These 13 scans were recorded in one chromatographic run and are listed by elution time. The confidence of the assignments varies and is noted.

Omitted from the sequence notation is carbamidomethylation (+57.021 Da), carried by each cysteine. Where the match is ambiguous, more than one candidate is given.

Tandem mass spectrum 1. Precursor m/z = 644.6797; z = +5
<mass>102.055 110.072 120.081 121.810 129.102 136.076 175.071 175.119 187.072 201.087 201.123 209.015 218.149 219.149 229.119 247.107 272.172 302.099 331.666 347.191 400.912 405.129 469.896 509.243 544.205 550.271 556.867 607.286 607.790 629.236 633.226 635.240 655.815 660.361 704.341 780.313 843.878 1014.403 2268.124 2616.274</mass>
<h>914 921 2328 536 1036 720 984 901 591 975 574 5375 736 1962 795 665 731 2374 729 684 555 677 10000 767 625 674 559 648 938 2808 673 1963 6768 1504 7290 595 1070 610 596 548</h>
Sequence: SSDDLDFCNDKNVDGEPPNSDRPASSSHR isolated at M+1 (more likely than not)
Fragment annotation:
m/z 102.06: E immonium
m/z 110.07: H immonium
m/z 120.08: F immonium
m/z 175.07: b2+
m/z 175.12: y1+
m/z 187.07: internal GE
m/z 201.12: internal DL-CO
m/z 229.12: internal DL
m/z 302.10: internal DGE
m/z 405.13: b4+
m/z 469.90: y13+++
m/z 550.27: y10++
m/z 607.29: y11++
m/z 607.79: y11++ isotope
m/z 633.23: b6+
m/z 655.82: y12++
m/z 704.34: y13++
m/z 780.31: b7+

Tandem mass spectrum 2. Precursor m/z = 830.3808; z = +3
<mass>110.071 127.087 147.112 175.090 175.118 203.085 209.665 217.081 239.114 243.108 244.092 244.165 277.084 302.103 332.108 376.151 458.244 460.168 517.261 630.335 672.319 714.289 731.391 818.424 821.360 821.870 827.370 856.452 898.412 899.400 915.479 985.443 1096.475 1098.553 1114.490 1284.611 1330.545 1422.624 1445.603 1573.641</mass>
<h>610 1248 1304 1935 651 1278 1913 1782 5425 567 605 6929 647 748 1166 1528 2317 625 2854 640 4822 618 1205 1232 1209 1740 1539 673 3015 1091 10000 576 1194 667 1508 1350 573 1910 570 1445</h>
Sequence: AMTDAHSLASETDDQPSTLGTDPK isolated at M+1 (almost certain)
Calculated mass: 2487.1071 Da
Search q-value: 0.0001
Fragment annotation:
m/z 110.07: H immonium
m/z 147.11: y1+
m/z 175.09: a2+
m/z 203.09: b2+
m/z 217.08: internal TD
m/z 244.09: internal DQ
m/z 244.17: y2+
m/z 332.11: internal TDD
m/z 458.24: y9++
m/z 460.17: internal TDDQ
m/z 517.26: y5+
m/z 630.34: y6+
m/z 714.29: b7+
m/z 731.39: y7+
m/z 818.42: y8+
m/z 827.37: b8+
m/z 898.41: b9+
m/z 915.48: y9+
m/z 985.44: b10+
m/z 1096.48: b11-H2O+
m/z 1114.49: b11+
m/z 1330.55: b13+
m/z 1445.60: b14+
m/z 1573.64: b15+

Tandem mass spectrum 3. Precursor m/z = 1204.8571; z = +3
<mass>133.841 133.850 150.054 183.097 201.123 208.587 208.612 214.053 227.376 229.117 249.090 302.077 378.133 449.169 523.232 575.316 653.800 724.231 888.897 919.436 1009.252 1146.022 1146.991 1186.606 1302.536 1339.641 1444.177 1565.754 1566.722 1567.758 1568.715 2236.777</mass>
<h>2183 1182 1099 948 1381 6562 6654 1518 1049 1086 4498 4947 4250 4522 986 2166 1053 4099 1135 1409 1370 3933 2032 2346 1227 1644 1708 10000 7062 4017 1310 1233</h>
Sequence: TM(ox)EACDPLGN(deam)TLPTSTESGPVECVENNDGNKEK isolated at M+2 (about even)
Fragment annotation:
m/z 249.09: b2+
m/z 378.13: b3+
m/z 449.17: b4+
m/z 575.32: y5+
m/z 653.80: y11++
m/z 724.23: b6+
m/z 1146.02: y21++
m/z 1302.54: b12-H2O+
m/z 1444.18: y27++

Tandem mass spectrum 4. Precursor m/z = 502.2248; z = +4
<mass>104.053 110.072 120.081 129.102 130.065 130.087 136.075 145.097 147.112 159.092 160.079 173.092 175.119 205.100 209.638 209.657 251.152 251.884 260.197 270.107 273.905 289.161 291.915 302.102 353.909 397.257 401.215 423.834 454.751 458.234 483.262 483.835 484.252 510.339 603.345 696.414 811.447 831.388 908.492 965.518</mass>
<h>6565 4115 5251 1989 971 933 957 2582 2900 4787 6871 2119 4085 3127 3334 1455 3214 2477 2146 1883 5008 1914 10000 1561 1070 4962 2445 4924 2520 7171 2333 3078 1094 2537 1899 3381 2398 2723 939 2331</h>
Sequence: MTSM(ox)HCFEGPDWLHLK isolated at M+1 (more likely than not); or M(ox)TSMHCFEGPDWLHLK isolated at M+1 (less likely)
Too few site-determining ions to place the modification firmly.
Fragment annotation for the first candidate:
m/z 104.05: M immonium
m/z 110.07: H immonium
m/z 120.08: F immonium
m/z 129.10: y1-H2O+
m/z 130.09: y1-NH3+
m/z 147.11: y1+
m/z 159.09: W immonium
m/z 205.10: a2+
m/z 251.15: internal LH
m/z 260.20: y2+
m/z 270.11: internal GPD
m/z 397.26: y3+
m/z 454.75: y7++
m/z 483.26: y8++
m/z 510.34: y4+
m/z 696.41: y5+
m/z 811.45: y6+
m/z 908.49: y7+
m/z 965.52: y8+

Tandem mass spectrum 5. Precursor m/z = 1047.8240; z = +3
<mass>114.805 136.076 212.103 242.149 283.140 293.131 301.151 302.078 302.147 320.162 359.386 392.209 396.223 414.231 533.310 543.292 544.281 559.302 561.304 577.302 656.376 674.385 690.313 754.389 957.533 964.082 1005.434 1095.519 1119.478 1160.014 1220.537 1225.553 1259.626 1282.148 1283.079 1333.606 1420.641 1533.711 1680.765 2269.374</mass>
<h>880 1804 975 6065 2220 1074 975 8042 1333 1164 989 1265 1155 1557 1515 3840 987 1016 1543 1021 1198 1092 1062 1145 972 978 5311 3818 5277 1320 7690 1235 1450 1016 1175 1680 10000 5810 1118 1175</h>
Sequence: GATAYLNMEPGDCHGDHTAVSALVQAGIER isolated at M+1 (about even)
Fragment annotation:
m/z 136.08: Y immonium
m/z 212.10: b3-H2O+
m/z 242.15: internal AGI
m/z 283.14: b4-H2O+
m/z 301.15: b4+
m/z 577.30: b6+
m/z 1095.52: y21++
m/z 1119.48: b22-H2O++
m/z 1220.54: b12+
m/z 1225.55: y23++
m/z 1420.64: y26++
m/z 1533.71: y29-NH3++

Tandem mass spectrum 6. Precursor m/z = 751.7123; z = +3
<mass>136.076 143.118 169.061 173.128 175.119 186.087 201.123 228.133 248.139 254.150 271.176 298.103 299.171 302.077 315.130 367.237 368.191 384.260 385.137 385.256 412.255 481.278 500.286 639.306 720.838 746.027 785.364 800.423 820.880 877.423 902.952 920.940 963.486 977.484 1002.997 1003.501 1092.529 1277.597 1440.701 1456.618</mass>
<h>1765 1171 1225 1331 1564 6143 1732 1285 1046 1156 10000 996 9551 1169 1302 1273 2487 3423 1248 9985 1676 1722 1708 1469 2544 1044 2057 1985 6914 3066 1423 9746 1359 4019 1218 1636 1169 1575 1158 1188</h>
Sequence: AGGLISIAEYGQEYGKDDPIR isolated at M+1 (almost certain)
Calculated mass: 2251.1121 Da
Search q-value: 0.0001
Fragment annotation:
m/z 136.08: Y immonium
m/z 173.13: internal IS-CO
m/z 175.12: y1+
m/z 186.09: b3+
m/z 201.12: internal IS
m/z 228.13: internal GGL
m/z 271.18: y2-NH3+
m/z 299.17: b4+
m/z 315.13: internal GQE
m/z 384.26: a5+
m/z 385.26: y3+
m/z 412.26: b5+
m/z 481.28: b6-H2O+
m/z 500.29: y4+
m/z 639.31: y11++
m/z 720.84: y12++
m/z 785.36: y13++
m/z 800.42: y7+
m/z 820.88: y14++
m/z 877.42: y15++
m/z 920.94: y16++
m/z 963.49: y8+
m/z 977.48: y17++
m/z 1092.53: y9+
m/z 1277.60: y11+

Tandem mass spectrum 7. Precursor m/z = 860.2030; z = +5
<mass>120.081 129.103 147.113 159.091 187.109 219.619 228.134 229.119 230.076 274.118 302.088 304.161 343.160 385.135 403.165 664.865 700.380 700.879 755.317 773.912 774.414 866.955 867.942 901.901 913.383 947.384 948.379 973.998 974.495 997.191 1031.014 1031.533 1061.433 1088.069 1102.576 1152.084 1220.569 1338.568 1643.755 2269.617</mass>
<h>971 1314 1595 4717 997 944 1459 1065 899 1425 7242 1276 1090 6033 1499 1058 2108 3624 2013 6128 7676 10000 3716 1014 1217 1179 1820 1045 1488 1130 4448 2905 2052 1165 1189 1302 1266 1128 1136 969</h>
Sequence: VSSM(ox)SSSGDKCPVGNPDGDVELNDVWFAYPSRPSHMILK isolated at M+2 (highly likely)
Calculated mass: 4293.9769 Da
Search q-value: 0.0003
Fragment annotation:
m/z 120.08: F immonium
m/z 129.10: y1-H2O+
m/z 147.11: y1+
m/z 159.09: W immonium
m/z 187.11: b2+
m/z 228.13: internal LN
m/z 229.12: internal VE
m/z 230.08: internal ND
m/z 343.16: internal LND
m/z 385.14: internal PDGD
m/z 403.17: b4-H2O+
m/z 664.87: y11++
m/z 700.38: y12++
m/z 700.88: y12++ isotope
m/z 755.32: b15++
m/z 773.91: y13++
m/z 774.41: y13++ isotope
m/z 866.96: y14++
m/z 947.38: b19++
m/z 974.00: y16++
m/z 974.50: y16++ isotope
m/z 1031.01: y17++
m/z 1061.43: b21++
m/z 1152.08: y19++
m/z 1338.57: b13+

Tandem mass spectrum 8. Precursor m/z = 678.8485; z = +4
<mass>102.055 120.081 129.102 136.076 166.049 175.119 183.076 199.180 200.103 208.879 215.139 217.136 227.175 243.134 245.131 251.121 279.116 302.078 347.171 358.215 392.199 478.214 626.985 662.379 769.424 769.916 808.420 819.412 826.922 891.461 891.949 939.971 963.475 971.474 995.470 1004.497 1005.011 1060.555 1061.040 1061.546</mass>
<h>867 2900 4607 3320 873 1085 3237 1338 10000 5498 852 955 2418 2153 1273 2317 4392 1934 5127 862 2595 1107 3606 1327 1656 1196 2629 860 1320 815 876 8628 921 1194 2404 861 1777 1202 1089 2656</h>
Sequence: AQFMLLEPEDGGLHLHNFTTALTR isolated at M+1 (almost certain)
Calculated mass: 2710.3537 Da
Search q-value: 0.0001
Fragment annotation:
m/z 102.06: E immonium
m/z 120.08: F immonium
m/z 175.12: y1+
m/z 183.08: b2-NH3+
m/z 199.18: internal LL-CO
m/z 200.10: b2+
m/z 215.14: internal LT
m/z 217.14: internal ML-CO
m/z 227.18: internal LL
m/z 243.13: internal LE
m/z 245.13: internal ML
m/z 251.12: internal FM-CO
m/z 279.12: internal FM
m/z 347.17: b3+
m/z 358.22: internal MLL
m/z 392.20: internal FML
m/z 478.21: b4+
m/z 626.99: y17+++
m/z 662.38: y6+
m/z 769.42: y14++
m/z 826.92: y15++
m/z 891.46: y16++
m/z 939.97: y17++
m/z 1004.50: y18++
m/z 1060.56: y9+
m/z 1061.04: y19++
m/z 1061.55: y19++ isotope

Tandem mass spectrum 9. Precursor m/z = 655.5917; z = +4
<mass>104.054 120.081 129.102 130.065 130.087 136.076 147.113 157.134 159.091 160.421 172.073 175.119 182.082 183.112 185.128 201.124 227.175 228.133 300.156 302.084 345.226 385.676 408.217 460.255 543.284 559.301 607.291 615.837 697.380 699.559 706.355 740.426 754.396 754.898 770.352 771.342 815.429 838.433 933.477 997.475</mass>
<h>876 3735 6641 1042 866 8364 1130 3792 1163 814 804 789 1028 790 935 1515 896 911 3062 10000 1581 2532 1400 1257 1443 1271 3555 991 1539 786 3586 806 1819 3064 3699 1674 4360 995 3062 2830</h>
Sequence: AIDLKPGHVDALYNLGGLYM(ox)DLGR isolated at M+2 (highly likely)
Calculated mass: 2616.3370 Da
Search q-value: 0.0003
Fragment annotation:
m/z 104.05: M immonium
m/z 136.08: Y immonium
m/z 157.13: a2+
m/z 175.12: y1+
m/z 185.13: b2+
m/z 228.13: internal NL
m/z 300.16: b3+
m/z 345.23: y3+
m/z 385.68: y6++
m/z 408.22: b8-NH3++
m/z 460.26: y4+
m/z 559.30: b11++
m/z 607.29: y5+
m/z 615.84: b12++
m/z 697.38: b13++
m/z 706.36: y6-CH4SO+
m/z 754.40: b14++
m/z 754.90: b14++ isotope
m/z 770.35: y6+
m/z 815.43: b8-NH3+
m/z 933.48: y9-CH4SO+
m/z 997.48: y9+

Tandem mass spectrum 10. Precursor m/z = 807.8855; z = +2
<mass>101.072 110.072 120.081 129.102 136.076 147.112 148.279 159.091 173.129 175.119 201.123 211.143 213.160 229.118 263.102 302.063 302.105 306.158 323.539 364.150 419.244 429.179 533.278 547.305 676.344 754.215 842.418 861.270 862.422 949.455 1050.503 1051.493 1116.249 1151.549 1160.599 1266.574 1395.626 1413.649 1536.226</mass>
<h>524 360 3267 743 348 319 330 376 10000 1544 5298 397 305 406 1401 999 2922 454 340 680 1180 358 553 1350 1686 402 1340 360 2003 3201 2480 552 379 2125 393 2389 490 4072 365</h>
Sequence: TVFDTTSWEQLMR isolated at M+1 (almost certain)
Calculated mass: 1612.7555 Da
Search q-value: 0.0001
Fragment annotation:
m/z 101.07: Q immonium
m/z 120.08: F immonium
m/z 159.09: W immonium
m/z 173.13: a2+
m/z 175.12: y1+
m/z 201.12: b2+
m/z 263.10: internal FD
m/z 306.16: y2+
m/z 364.15: internal FDT
m/z 419.24: y3+
m/z 547.31: y4+
m/z 676.34: y5+
m/z 862.42: y6+
m/z 949.46: y7+
m/z 1050.50: y8+
m/z 1151.55: y9+
m/z 1266.57: y10+
m/z 1395.63: y11-H2O+
m/z 1413.65: y11+

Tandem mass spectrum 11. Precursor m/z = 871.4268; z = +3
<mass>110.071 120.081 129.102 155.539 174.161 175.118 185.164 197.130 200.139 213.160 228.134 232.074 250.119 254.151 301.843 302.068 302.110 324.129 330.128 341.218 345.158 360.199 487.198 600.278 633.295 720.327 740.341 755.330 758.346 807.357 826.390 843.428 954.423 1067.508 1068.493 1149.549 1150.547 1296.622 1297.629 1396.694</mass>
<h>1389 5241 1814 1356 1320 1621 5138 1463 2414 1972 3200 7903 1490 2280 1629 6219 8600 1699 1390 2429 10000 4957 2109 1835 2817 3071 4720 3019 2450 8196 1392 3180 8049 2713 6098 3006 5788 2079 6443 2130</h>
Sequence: NLIENMGLLNSDEVLFSSNEQSR isolated at M+3 (highly likely)
Calculated mass: 2608.2439 Da
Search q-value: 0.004
Fragment annotation:
m/z 120.08: F immonium
m/z 175.12: y1+
m/z 185.16: internal VL-CO
m/z 200.14: a2+
m/z 213.16: internal VL
m/z 228.13: b2+
m/z 341.22: b3+
m/z 633.30: y5+
m/z 720.33: y6+
m/z 740.34: y13-H2O++
m/z 755.33: b7-NH3+
m/z 807.36: y7+
m/z 954.42: y8+
m/z 1067.51: y9+
m/z 1149.55: y10-NH3+
m/z 1150.55: y10-NH3+ isotope
m/z 1296.62: b12-H2O+
m/z 1297.63: b12-H2O+ isotope

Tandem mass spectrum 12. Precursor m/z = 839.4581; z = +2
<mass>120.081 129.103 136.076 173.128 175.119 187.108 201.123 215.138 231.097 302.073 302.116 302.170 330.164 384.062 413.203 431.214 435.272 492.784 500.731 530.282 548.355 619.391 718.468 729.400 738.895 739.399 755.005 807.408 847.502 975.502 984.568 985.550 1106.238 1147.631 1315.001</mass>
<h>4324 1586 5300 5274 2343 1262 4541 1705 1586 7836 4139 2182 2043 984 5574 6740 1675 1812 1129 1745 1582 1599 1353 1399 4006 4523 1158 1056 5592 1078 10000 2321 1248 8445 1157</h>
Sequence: SITEVYHEVAILFR isolated at M+1 (almost certain)
Calculated mass: 1675.8934 Da
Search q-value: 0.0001
Fragment annotation:
m/z 120.08: F immonium
m/z 136.08: Y immonium
m/z 173.13: a2+
m/z 175.12: y1+
m/z 201.12: b2+
m/z 215.14: internal IT
m/z 231.10: internal TE
m/z 302.17: b3+
m/z 330.16: internal TEV
m/z 413.20: b4-H2O+
m/z 431.21: b4+
m/z 435.27: y3+
m/z 492.78: y8++
m/z 530.28: b5+
m/z 548.36: y4+
m/z 619.39: y5+
m/z 718.47: y6+
m/z 738.90: y12++
m/z 739.40: y12++ isotope
m/z 847.50: y7+
m/z 984.57: y8+
m/z 1147.63: y9+

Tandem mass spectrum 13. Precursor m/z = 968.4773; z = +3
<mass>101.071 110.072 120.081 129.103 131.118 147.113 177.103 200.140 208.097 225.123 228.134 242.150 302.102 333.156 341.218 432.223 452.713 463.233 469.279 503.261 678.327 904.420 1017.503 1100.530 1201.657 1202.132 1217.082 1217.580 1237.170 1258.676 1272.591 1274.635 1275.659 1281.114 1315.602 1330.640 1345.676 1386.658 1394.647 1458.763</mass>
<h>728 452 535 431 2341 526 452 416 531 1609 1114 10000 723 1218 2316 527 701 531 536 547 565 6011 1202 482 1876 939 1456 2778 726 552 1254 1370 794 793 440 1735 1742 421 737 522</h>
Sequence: LQVQSFDEEVMHIAGSLLPENTGCVK isolated at M+2 (highly likely)
Calculated mass: 2900.4048 Da
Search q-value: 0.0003
Fragment annotation:
m/z 101.07: Q immonium
m/z 110.07: H immonium
m/z 120.08: F immonium
m/z 129.10: y1-H2O+
m/z 147.11: y1+
m/z 200.14: internal QV-CO
m/z 225.12: b2-NH3+
m/z 228.13: internal QV
m/z 242.15: b2+
m/z 341.22: b3+
m/z 452.71: y8++
m/z 463.23: y4+
m/z 469.28: b4+
m/z 678.33: y6+
m/z 904.42: y8+
m/z 1017.50: y9+
m/z 1217.08: y22++
m/z 1217.58: y22++ isotope
m/z 1272.59: y23-NH3++
m/z 1274.64: y12+
m/z 1281.11: y23++
m/z 1330.64: y24++
m/z 1345.68: y13+
m/z 1458.76: y14+

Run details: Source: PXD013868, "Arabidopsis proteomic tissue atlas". Source species: Arabidopsis thaliana. Tissues homogenized, trypsin digested; full proteome fractionated by hydrophilic strong anion exchange (24 fractions), phosphopeptides IMAC-enriched and basic RP fractionated; native SEC (Superose 6, 80 fractions); DDA on Q Exactive HF. The protease used was trypsin. Which instrument and fragmentation? Q Exactive HF and HCD.